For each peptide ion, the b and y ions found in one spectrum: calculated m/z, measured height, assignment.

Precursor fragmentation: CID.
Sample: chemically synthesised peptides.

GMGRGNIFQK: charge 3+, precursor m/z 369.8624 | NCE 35
138.089 1 y2^2
147.113 6 y1
189.069 83 b2
211.624 8 y3^2
230.110 2 b5^2
246.091 10 b3
268.166 19 y4^2
275.171 6 y2
287.132 8 b6^2
325.187 10 y5^2
343.674 31 b7^2
402.192 3 b4
417.208 15 b8^2
422.240 79 y3
431.748 8 y7^2
459.213 4 b5
460.259 999 y8^2
481.237 6 b9^2
525.779 11 y9^2
535.324 10 y4
573.256 5 b6
686.340 3 b7
706.388 2 y6
833.409 1 b8

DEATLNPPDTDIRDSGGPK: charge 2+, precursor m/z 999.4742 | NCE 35
301.187 8 y3
316.114 19 b3
358.208 8 y4
417.162 41 b4
445.241 113 y5
523.267 18 y10^2
530.246 25 b5
560.267 24 y6
580.781 15 y11^2
629.307 54 y12^2
644.289 60 b6
677.833 478 y13^2
716.369 40 y7
719.844 3 b13^2
734.855 160 y14^2
741.341 12 b7
777.358 4 b14^2
791.397 80 y15^2
820.874 8 b15^2
829.453 350 y8
838.394 9 b8
841.921 79 y16^2
849.384 5 b16^2
877.439 225 y17^2
877.895 225 b17^2
926.421 36 b18^2
941.961 256 y18^2
944.480 37 y9
953.421 18 b9
1045.527 258 y10
1054.469 13 b10
1160.554 72 y11
1169.496 19 b11
1257.607 156 y12
1282.580 5 b12
1354.660 999 y13
1438.681 28 b13
1468.703 145 y14
1553.708 114 b14
1581.787 13 y15
1640.740 15 b15
1682.834 2 y16
1697.761 9 b16
1753.871 1 y17
1754.783 28 b17
1851.836 1 b18

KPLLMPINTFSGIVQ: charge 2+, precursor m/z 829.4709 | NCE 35
246.145 147 y2
339.239 49 b3
359.229 11 y3
397.254 2 b7^2
416.250 35 y4
452.323 286 b4
454.275 6 b8^2
503.282 73 y5
578.333 14 b10^2
583.364 999 b5
621.849 25 b11^2
650.351 158 y6
650.360 158 b12^2
680.416 29 b6
706.902 574 b13^2
751.398 42 y7
756.436 843 b14^2
793.500 158 b7
865.441 49 y8
907.543 100 b8
978.525 14 y9
1008.591 110 b9
1075.578 514 y10
1155.659 256 b10
1206.619 127 y11
1242.692 148 b11
1299.713 69 b12
1319.703 24 y12
1412.797 961 b13
1432.787 13 y13
1511.865 363 b14
1529.840 2 y14

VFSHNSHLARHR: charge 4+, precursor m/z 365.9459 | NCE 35
175.119 32 y1
180.444 1 y4^3
236.121 5 b4^2
247.144 55 b2
263.825 5 y6^3
270.162 3 y4^2
270.461 3 b7^3
292.835 8 y7^3
293.143 8 b5^2
312.178 2 y2
326.704 18 y5^2
330.850 13 y8^3
334.176 4 b3
336.659 9 b6^2
376.536 82 y9^3
383.869 13 b10^3
395.233 15 y6^2
405.188 3 b7^2
405.547 999 y10^3
429.555 71 b11^3
438.749 21 y7^2
454.569 815 y11^3
461.730 4 b8^2
468.279 1 y3
471.235 2 b4
495.771 74 y8^2
497.249 5 b9^2
564.300 11 y9^2
575.299 3 b10^2
585.278 2 b5
607.816 3 y10^2
672.310 1 b6
809.369 1 b7
876.491 1 y7

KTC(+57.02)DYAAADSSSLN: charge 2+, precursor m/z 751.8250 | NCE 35
230.150 3 b2
246.145 104 y2
333.177 68 y3
390.181 40 b3
420.209 112 y4
505.208 122 b4
507.241 219 y5
542.224 50 b10^2
585.740 12 b11^2
622.268 535 y6
629.256 122 b12^2
668.271 972 b5
685.798 859 b13^2
693.305 651 y7
739.308 599 b6
764.342 281 y8
810.345 914 b7
835.379 256 y9
881.382 999 b8
996.409 524 b9
998.443 101 y10
1083.441 255 b10
1113.469 54 y11
1170.473 245 b11
1257.505 350 b12
1273.500 41 y12
1370.589 229 b13

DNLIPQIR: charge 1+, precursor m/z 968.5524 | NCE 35
288.203 1 y2
343.161 8 b3
416.262 1 y3
456.245 3 b4
513.314 58 y4
553.298 1 b5
626.398 13 y5
681.357 2 b6
739.482 21 y6
794.441 4 b7
853.525 999 y7

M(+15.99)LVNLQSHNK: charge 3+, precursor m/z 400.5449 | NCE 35
131.081 2 y2^2
147.113 20 y1
199.611 9 y3^2
243.127 67 y4^2
261.127 129 b2
261.156 129 y2
307.156 38 y5^2
360.195 44 b3
398.215 1 y3
420.720 238 y7^2
470.239 999 b8^2
470.254 999 y8^2
474.238 50 b4
485.247 191 y4
526.796 255 y9^2
527.261 255 b9^2
587.322 33 b5
613.305 34 y5
715.381 3 b6
726.389 9 y6
802.413 1 b7
840.432 4 y7
939.472 1 b8
939.501 1 y8

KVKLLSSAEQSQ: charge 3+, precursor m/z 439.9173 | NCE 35
147.076 196 y1
228.171 18 b2
234.108 204 y2
235.178 20 b4^2
291.721 25 b5^2
335.237 12 b6^2
356.266 8 b3
362.167 57 y3
414.271 35 b8^2
469.350 17 b4
478.792 91 b9^2
491.210 7 y4
542.822 663 b10^2
545.791 3 y10^2
562.247 6 y5
582.434 21 b5
586.338 999 b11^2
595.325 44 y11^2
649.279 2 y6
669.466 19 b6
736.311 2 y7
756.498 4 b7
827.535 1 b8
849.395 1 y8
956.578 7 b9
962.479 1 y9
1084.636 1 b10

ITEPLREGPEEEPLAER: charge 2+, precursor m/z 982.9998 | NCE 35
304.162 13 y2
344.182 2 b3
375.199 26 y3
441.234 7 b4
486.735 3 y8^2
488.283 17 y4
497.272 9 b9^2
535.262 7 y9^2
554.318 12 b5
585.336 913 y5
626.314 6 b11^2
628.294 2 y11^2
690.836 3 b12^2
706.344 26 y12^2
710.420 120 b6
714.378 344 y6
739.362 9 b13^2
762.886 21 y13^2
795.904 14 b14^2
811.413 999 y14^2
831.423 5 b15^2
839.462 199 b7
843.421 324 y7
875.934 81 y15^2
896.484 92 b8
926.458 21 y16^2
972.463 10 y8
993.536 24 b9
1069.516 201 y9
1122.579 326 b10
1126.537 578 y10
1251.622 375 b11
1255.580 257 y11
1380.664 697 b12
1411.681 3 y12
1477.717 9 b13
1524.765 1 y13
1590.801 58 b14
1621.818 3 y14
1661.838 46 b15
1750.861 1 y15
1790.881 227 b16

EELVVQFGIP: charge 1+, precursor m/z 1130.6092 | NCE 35
372.177 1 b3
471.245 4 b4
561.303 6 y5
570.313 5 b5
660.372 4 y6
698.372 24 b6
759.440 3 y7
845.440 23 b7
872.524 1 y8
902.462 42 b8
1001.567 2 y9
1015.546 999 b9

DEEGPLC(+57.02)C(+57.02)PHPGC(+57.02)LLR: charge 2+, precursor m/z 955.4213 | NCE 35
288.203 5 y2
374.119 12 b3
401.287 23 y3
528.194 20 b5
555.271 15 y9^2
598.229 8 b10^2
618.339 52 y5
635.286 39 y10^2
641.278 53 b6
675.266 31 b12^2
691.828 43 y11^2
715.392 999 y6
740.354 178 y12^2
755.281 108 b13^2
768.865 365 y13^2
801.308 54 b7
833.387 172 y14^2
852.451 117 y7
868.365 41 b15^2
897.908 847 y15^2
949.504 272 y8
961.339 48 b8
1058.392 19 b9
1109.534 478 y9
1195.451 587 b10
1269.565 145 y10
1292.503 18 b11
1349.525 41 b12
1382.649 47 y11
1479.702 36 y12
1536.723 19 y13
1622.640 9 b14
1665.766 4 y14
1735.724 115 b15

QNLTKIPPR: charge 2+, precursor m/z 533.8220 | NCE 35
175.119 187 y1
243.109 47 b2
272.172 38 y2
293.171 30 b5^2
305.705 2 y5^2
356.193 44 b3
356.229 44 y6^2
369.224 999 y3
398.240 58 b7^2
412.771 160 y7^2
457.241 67 b4
469.793 225 y8^2
482.309 301 y4
585.336 78 b5
610.404 120 y5
698.420 165 b6
711.451 196 y6
795.472 67 b7
824.535 177 y7
892.525 117 b8
938.578 233 y8

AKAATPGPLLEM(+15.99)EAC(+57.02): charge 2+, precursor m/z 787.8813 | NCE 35
250.086 24 y2
271.176 17 b3
299.171 29 b7^2
342.214 55 b4
347.698 2 b8^2
379.128 12 y3
404.240 1 b9^2
443.261 307 b5
525.303 2 b11^2
526.164 50 y4
540.314 9 b6
597.336 30 b7
655.206 94 y5
663.342 29 b13^2
694.388 4 b8
698.861 129 b14^2
752.363 9 y14^2
768.290 65 y6
807.472 74 b9
881.374 3 y7
920.556 197 b10
978.427 56 y8
1035.448 35 y9
1049.599 83 b11
1132.501 999 y10
1196.634 48 b12
1233.549 216 y11
1304.586 20 y12
1325.677 74 b13
1375.623 49 y13
1396.714 89 b14

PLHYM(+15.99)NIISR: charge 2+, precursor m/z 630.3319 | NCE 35
175.119 1 y1
211.144 22 b2
262.151 80 y2
348.203 91 b3
375.202 44 y6^2
375.235 44 y3
443.218 14 b7^2
488.319 26 y4
511.266 66 b4
525.263 999 y8^2
543.276 20 b9^2
581.805 100 y9^2
602.362 127 y5
658.302 19 b5
749.397 106 y6
772.345 14 b6
885.429 34 b7
912.461 275 y7
998.513 64 b8
1049.520 82 y8
1085.545 34 b9
1162.604 4 y9